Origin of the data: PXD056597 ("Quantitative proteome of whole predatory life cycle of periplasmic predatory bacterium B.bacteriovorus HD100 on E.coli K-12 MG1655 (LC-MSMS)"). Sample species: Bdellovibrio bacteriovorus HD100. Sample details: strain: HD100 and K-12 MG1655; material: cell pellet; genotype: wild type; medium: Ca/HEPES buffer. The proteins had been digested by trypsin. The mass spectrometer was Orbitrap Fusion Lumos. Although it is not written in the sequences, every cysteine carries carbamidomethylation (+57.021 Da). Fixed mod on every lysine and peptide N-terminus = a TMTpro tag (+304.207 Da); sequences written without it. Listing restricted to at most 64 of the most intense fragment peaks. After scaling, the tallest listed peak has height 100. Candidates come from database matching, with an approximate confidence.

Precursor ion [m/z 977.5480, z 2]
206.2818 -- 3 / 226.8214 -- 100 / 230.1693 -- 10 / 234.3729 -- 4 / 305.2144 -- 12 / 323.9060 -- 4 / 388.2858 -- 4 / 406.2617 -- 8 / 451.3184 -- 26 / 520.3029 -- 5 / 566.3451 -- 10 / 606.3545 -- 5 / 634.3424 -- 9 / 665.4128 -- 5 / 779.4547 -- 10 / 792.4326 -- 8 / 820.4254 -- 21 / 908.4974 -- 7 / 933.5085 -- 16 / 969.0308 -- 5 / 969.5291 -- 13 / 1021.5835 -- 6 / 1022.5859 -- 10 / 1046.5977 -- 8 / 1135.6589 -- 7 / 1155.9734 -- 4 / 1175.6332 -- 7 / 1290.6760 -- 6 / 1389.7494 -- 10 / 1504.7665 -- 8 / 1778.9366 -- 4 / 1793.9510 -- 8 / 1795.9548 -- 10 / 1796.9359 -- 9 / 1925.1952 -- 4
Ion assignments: y1 +K 451.3184 | y2 +D 566.3451 | y3 +V 665.4128 | y4 +N 779.4547 | y5 +E 908.4974 | y6 +L 1021.5835 | b1 +T 406.2617 | b2 +N 520.3029 | b3 +N 634.3424 | b4 +W 820.4254 | b5 +L 933.5085 | b6 +L 1046.5977 | b7 +E 1175.6332 | a3 606.3545 | a4 792.4326 | prec-NH3 2+ 969.0308 | whole tag 305.2144
Top hit: TNNWLLENVDK (0.99)
Modifications: only the fixed ones
Calculated mass: 1953.0817 Da
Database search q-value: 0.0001
Neutral mass: 1953.081 Da